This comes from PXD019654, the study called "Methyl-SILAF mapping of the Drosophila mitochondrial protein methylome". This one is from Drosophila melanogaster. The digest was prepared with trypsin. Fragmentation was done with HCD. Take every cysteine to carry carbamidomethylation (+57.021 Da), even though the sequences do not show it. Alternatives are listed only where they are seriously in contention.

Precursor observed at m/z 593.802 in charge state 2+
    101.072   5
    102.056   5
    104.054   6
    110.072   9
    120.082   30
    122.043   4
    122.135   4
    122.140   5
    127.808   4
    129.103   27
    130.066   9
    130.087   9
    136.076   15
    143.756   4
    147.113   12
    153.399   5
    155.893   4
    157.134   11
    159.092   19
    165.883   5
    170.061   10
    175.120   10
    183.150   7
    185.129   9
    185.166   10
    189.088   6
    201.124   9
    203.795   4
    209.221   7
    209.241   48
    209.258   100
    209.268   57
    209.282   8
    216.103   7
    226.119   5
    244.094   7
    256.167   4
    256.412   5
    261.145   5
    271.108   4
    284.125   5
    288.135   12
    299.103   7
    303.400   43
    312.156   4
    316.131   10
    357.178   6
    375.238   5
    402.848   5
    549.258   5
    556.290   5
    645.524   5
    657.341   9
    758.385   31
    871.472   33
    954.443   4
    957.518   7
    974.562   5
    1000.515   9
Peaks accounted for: y(1) +R at 175.120, y(4) +AFY at 556.290, y(5) +T at 657.341, y(6) +T at 758.385, y(7) +I at 871.472, y(8) +E at 1000.515, b(2) +WE at 316.131, a(2) at 288.135, imm(E) at 102.056, imm(F) at 120.082, imm(Y) at 136.076, imm(W) at 159.092
Best candidate: WEITTAFYR
Conf.: very high, 99%
Chemical formula: C57H79N13O15; Monoisotopic mass: 1185.5819 Da; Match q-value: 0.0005; Protein: 5'-nucleotidase domain-containing protein 1 (Nt5a, Q961B3); Stretches of unproven order: A6-Y8